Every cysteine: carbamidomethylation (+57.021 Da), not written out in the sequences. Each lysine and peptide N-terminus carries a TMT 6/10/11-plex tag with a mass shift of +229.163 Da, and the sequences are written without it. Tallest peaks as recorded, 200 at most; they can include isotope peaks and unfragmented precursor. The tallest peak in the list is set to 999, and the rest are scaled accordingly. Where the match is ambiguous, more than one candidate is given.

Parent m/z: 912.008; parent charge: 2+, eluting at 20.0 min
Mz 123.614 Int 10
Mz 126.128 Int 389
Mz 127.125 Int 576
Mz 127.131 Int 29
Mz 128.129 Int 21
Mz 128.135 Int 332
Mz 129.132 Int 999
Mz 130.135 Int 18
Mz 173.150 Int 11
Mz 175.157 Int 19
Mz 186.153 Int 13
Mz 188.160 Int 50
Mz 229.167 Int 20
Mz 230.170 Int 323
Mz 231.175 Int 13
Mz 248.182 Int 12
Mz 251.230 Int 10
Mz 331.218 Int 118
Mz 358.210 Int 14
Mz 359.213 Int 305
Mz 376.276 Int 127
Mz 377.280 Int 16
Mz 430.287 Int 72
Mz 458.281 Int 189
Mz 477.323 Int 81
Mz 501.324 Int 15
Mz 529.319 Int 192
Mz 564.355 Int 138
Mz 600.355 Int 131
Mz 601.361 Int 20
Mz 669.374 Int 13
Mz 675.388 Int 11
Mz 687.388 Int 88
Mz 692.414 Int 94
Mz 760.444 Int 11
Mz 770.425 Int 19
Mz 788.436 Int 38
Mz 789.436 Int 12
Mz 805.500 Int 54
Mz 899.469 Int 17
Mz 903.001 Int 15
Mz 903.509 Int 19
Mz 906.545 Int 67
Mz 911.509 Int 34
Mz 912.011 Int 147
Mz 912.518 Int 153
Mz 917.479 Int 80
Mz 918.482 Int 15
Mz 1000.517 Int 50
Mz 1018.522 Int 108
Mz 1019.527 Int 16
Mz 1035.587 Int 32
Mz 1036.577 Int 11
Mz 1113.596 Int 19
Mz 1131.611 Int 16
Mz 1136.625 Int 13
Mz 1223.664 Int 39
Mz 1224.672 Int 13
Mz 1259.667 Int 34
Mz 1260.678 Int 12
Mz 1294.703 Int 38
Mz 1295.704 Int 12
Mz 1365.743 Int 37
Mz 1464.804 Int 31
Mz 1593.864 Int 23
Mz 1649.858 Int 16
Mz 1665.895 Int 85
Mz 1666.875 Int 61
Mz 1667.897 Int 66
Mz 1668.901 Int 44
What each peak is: y1 +K at 376.276, y2 +T at 477.323, y3 +S at 564.355, y4 +Q at 692.414, y5 +L at 805.500, y6 +T at 906.545, y7 +E at 1035.587, y8 +T at 1136.625, y9 +S at 1223.664, y10 +A at 1294.703, y11 +A at 1365.743, y12 +V at 1464.804, b1 +E at 359.213, b2 +V at 458.281, b3 +A at 529.319, b4 +A at 600.355, b5 +S at 687.388, b6 +T at 788.436, b7 +E at 917.479, b8 +T at 1018.522, b9 +L at 1131.611, b10 +Q at 1259.667, y4-NH3 at 675.388, b5-H2O at 669.374, b6-H2O at 770.425, b7-H2O at 899.469, b8-H2O at 1000.517, b9-H2O at 1113.596, a1 at 331.218, a2 at 430.287, a3 at 501.324, a6 at 760.444, prec-H2O++ at 903.001, prec++ at 912.011, tag ion at 230.170, tag reporter at 126.128, tag reporter at 127.125, tag reporter at 127.131, tag reporter at 128.129, tag reporter at 128.135, tag reporter at 129.132, tag reporter at 130.135, tag ion isotope at 231.175, y1 isotope at 377.280, b4 isotope at 601.361, b6 isotope at 789.436, prec-H2O++ isotope at 903.509, prec++ isotope at 912.518, b7 isotope at 918.482, b8 isotope at 1019.527, y9 isotope at 1224.672, b10 isotope at 1260.678, y10 isotope at 1295.704
Peptide matches:
* EVAASTETLQSTK (99%)
Formula: C72[13C]8H137N17[15N]2O28
Calculated monoisotopic mass: 1822.0090 Da
Backbone bonds with an ion: 12 of 12
Protein: Keratin 91 (krt91, Q6DHB6)
Protein positions: 304-316
Order not fixed by the main ion series: none

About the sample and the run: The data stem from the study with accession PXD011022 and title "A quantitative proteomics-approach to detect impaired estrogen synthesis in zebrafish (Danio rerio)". This one is from Danio rerio. Proteins were subjected to digestion with trypsin. Acquired on Q Exactive.